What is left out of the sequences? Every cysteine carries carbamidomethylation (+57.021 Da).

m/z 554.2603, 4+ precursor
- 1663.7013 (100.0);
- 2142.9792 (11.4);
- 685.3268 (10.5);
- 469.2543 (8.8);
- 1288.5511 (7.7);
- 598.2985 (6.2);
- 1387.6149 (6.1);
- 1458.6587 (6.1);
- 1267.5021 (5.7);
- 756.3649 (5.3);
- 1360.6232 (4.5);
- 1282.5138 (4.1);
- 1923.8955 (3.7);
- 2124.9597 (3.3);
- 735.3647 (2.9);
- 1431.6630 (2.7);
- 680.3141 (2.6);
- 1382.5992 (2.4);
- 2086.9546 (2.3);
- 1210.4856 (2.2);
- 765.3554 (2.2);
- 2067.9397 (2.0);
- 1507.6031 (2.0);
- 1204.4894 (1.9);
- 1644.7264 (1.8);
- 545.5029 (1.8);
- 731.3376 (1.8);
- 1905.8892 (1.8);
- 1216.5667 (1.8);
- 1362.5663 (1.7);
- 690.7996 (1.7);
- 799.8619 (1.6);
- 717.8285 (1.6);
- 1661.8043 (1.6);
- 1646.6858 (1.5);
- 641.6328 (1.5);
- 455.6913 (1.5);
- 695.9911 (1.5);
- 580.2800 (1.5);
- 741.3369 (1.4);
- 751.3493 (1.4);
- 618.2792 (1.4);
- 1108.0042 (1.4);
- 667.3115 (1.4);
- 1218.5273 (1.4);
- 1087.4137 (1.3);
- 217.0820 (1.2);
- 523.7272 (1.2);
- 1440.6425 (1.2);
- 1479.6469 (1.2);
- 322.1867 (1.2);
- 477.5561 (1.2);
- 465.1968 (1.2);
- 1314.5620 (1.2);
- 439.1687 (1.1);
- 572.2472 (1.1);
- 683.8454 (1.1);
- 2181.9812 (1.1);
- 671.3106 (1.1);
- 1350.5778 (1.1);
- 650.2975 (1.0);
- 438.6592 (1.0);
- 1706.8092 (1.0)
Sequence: AGYTDKVVIGMDVAASEFFR with a calcium ion in place of two protons (+37.947 Da) (unlocalised) (highly likely, 90%)
Protein's organism: Homo sapiens
Observed mass: 2213.012 Da
Fragment assignments: y19 at 2142.9792, y5 at 685.3268, y3 at 469.2543, b12 at 1288.5511, y4 at 598.2985, b13 at 1387.6149, b14 at 1458.6587, y11 at 1267.5021, y6 at 756.3649, y19-H2O at 2124.9597, b7 at 735.3647, y10 at 1210.4856, b15++ at 765.3554, y18-H2O at 2067.9397, y17-NH3 at 1905.8892, y12-H2O at 1362.5663, y12++ at 690.7996, b16-H2O++ at 799.8619, y17+++ at 641.6328, y18+++ at 695.9911, y4-H2O at 580.2800, b6-H2O at 618.2792, y5-H2O at 667.3115, b14-H2O at 1440.6425, y13 at 1479.6469, y2 at 322.1867, y15 at 1706.8092

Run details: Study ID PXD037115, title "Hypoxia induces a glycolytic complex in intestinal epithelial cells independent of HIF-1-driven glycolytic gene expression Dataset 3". Sample species: Homo sapiens. Enzymatic digestion was performed using trypsin. What were the spectra measured on? Q Exactive. Note that fragments of known charge are reported as if singly charged.